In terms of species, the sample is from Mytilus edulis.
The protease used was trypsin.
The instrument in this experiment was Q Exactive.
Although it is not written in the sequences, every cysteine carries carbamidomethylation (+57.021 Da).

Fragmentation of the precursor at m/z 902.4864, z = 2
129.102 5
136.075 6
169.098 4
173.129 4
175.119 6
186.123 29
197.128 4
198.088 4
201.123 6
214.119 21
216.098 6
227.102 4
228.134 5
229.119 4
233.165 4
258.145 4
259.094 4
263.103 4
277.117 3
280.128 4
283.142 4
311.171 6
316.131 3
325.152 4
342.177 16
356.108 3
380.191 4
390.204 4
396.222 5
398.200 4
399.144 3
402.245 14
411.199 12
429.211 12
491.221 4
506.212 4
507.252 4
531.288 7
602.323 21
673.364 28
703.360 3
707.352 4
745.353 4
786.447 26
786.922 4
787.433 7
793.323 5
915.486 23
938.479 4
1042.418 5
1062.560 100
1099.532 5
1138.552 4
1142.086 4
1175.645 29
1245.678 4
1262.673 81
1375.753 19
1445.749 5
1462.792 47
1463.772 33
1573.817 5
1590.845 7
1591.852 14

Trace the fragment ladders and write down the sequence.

The precursor at m/z 902.4864, charge 2+, has a neutral mass of 1802.958 Da.

In the y series, reading runs from the C-terminus and begins at water plus a proton (19.018):
y1 175.119: +156.101 = R
y3 402.245: +227.126 = possibly A + R, or L/I + N, or Q + V
y4 531.288: +129.043 = E
y5 602.323: +71.035 = A
y6 673.364: +71.041 = A
y7 786.447: +113.083 = L/I
y8 915.486: +129.039 = E
y9 1062.560: +147.074 = F
y10 1175.645: +113.085 = L/I
y11 1262.673: +87.028 = S
y12 1375.753: +113.080 = L/I
y13 1462.792: +87.039 = S
y14 1590.845: +128.053 = Q
Going from the last y ion to the whole peptide (MH+): 213.12 = possibly G + R, or N + V

Reading the b ions from the N-terminus, with a proton (1.007) as the start:
b2 214.119: +213.112 = possibly G + R, or N + V
b3 342.177: +128.058 = Q
b4 429.211: +87.034 = S

That gives <gap 213.112>QSLSLFELAAE<gap 227.126>R; these steps do not settle the rest. L = Leu or Ile.

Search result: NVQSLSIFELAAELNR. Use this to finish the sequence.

Gap 213.112 -> NV (213.111)
Gap 227.126 -> LN (227.127)
Total: 1802.953 Da calculated, 1802.958 Da from the precursor.

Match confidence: 0.99
Ion assignments: int SL-CO 173.129, y1 175.119, a2 186.123, int QS-H2O 198.088, int SL 201.123, b2 214.119, int QS 216.098, int VQ 228.134, int FE 277.117, b3-NH3 325.152, b3 342.177, int IFE 390.204, y3 402.245, b4-H2O 411.199, b4 429.211, y4 531.288, y5 602.323, y6 673.364, y7 786.447, y14-H2O++ 786.922, y8 915.486, y9 1062.560, y10 1175.645, y11 1262.673, y12 1375.753, y13-NH3 1445.749, y13 1462.792, y14-NH3 1573.817, y14 1590.845